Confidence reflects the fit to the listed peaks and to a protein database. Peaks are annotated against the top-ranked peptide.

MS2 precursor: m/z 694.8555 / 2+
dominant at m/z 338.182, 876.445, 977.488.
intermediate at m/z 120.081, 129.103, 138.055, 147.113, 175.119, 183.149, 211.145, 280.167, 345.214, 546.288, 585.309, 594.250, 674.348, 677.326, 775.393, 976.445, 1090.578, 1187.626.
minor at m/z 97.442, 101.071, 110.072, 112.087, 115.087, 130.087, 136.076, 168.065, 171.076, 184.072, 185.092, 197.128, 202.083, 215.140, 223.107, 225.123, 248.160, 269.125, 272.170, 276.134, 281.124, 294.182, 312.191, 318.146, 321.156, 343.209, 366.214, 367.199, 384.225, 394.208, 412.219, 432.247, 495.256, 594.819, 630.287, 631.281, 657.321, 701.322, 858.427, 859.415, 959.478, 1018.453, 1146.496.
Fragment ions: y1 147.113, y2 248.160, y3 345.214, y4 432.247, y6 546.288, y7 674.348, y8 775.393, y9 876.445, y10 977.488, y11 1090.578, y12 1187.626, b3 202.083, b5 412.219, y1-H2O 129.103, y1-NH3 130.087, y7-NH3 657.321, y9-H2O 858.427, y9-NH3 859.415, y10-H2O 959.478, y12-H2O²⁺ 585.309, b3-H2O 184.072, b4-H2O 281.124, b5-H2O 394.208, b6-H2O 495.256, a5 384.225, PL-CO internal 183.149, SP internal 185.092, LT-H2O internal 197.128, PL internal 211.145, LT internal 215.140, PLT-H2O internal 294.182, PLT internal 312.191, immonium Q 101.071
Peptide matches:
* GGSPLTTTQGGSPTK	very high
Chemical formula: C57H97N17O23
Monoisotopic mass: 1387.6943 Da
Error: +1.5 ppm
Share of listed intensity explained: 56%
Bonds covered: 11 of 14
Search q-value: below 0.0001
Source protein: Catenin delta-2 (Ctnnd2, O35927)
Position in protein: 262-276
Organism: Mus musculus
Order not shown by the fragments: G1-S3

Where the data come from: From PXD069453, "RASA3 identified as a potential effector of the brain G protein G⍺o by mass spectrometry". Organism(s): Mus musculus. Experimental condition: material: whole brain lysate immunoprecipitate; treatment: anti-Gαo IP, GTPγS; dose: 100 µM nucleotide; extract: gel plug in-gel tryptic digest. The proteins underwent trypsin digestion. The measurements were made on Q Exactive Plus.